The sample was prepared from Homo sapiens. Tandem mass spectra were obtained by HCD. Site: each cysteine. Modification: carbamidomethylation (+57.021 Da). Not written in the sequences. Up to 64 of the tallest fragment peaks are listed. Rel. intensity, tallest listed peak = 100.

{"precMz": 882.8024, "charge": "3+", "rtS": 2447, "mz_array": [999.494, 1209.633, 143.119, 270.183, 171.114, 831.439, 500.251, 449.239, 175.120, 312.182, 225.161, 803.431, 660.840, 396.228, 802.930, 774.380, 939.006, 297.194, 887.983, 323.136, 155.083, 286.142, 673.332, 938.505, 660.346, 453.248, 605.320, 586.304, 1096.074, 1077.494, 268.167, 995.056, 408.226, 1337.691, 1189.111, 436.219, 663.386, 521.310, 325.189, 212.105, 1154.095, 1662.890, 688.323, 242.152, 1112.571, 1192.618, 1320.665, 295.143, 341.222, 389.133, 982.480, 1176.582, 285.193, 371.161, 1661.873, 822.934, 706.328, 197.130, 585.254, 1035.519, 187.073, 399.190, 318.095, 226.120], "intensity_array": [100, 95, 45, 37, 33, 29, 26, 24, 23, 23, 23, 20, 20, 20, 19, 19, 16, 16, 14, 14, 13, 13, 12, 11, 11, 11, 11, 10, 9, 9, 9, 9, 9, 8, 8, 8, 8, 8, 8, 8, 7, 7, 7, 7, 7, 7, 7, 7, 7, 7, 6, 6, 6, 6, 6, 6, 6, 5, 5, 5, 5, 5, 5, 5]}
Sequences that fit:
1) GLVADSN[+0.9840]LTLGPGLQPLPQTSHHHR [confident]
PTMs: deamidation on N7
Molecular formula: C115H184N36O36
Calculated monoisotopic mass: 2645.3674 Da
Precursor error: +6.8 ppm
Backbone bonds with an ion: 19 of 24
Source protein: Insulin-like 3 (INSL3, P51460)
Protein's organism: Homo sapiens
Order taken from the database: G1-L2, S6-N7, P12-L14, P18-Q19
Fragment matches: a2 143.119, internal GP 155.083, b2 171.114, y1 175.120, internal AD 187.073, internal GPG 212.105, internal QP 226.120, internal LQ 242.152, internal LGP 268.167, b3 270.183, internal VAD 286.142, y2 312.182, internal DSN[+0.9840] 318.095, internal LGPG 325.189, b4 341.222, internal ADSN[+0.9840] 389.133, internal PGLQ 396.228, y3 449.239, y8^2 500.251, y4 586.304, y10^2 605.320, y11-H2O^2 660.346, y11-NH3^2 660.840, y5 673.332, internal PQTSHH 688.323, y6 774.380, y14^2 802.930, y14^2 M+1 803.431, y15-NH3^2 822.934, y15^2 831.439, y16^2 887.983, y17^2 938.505, y17^2 M+1 939.006, y18^2 995.056, y8 999.494, y20^2 1096.074, y9 1112.571, y22^2 1189.111, y10 1209.633, y11-NH3 1320.665, y11 1337.691, y15 1661.873, y15 M+1 1662.890